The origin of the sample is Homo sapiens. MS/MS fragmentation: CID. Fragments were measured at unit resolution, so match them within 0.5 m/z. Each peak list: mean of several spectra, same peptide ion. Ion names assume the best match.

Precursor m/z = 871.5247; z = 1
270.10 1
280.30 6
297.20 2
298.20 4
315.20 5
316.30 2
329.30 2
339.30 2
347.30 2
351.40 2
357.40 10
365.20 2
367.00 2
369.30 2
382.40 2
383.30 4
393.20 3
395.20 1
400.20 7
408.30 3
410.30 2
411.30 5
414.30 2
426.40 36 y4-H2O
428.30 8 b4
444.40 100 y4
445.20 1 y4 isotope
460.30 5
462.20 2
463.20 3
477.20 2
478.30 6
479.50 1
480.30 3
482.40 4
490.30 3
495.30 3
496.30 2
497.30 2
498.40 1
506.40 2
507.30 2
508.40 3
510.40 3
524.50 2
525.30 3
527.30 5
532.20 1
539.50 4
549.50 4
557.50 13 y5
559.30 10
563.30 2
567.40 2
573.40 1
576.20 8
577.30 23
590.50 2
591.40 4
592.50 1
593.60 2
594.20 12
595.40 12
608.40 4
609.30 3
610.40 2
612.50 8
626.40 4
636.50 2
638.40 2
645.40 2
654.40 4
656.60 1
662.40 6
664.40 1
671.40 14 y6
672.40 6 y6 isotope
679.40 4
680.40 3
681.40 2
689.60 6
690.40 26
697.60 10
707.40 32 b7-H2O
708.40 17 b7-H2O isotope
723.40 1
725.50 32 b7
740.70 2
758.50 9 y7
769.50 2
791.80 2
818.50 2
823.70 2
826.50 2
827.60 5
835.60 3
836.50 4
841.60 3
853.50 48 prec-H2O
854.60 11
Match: ISNLPTVK
Estimated probability: 99%
Modified residues: none
Calculated mass: 870.5175 Da
Bonds covered: 5 of 7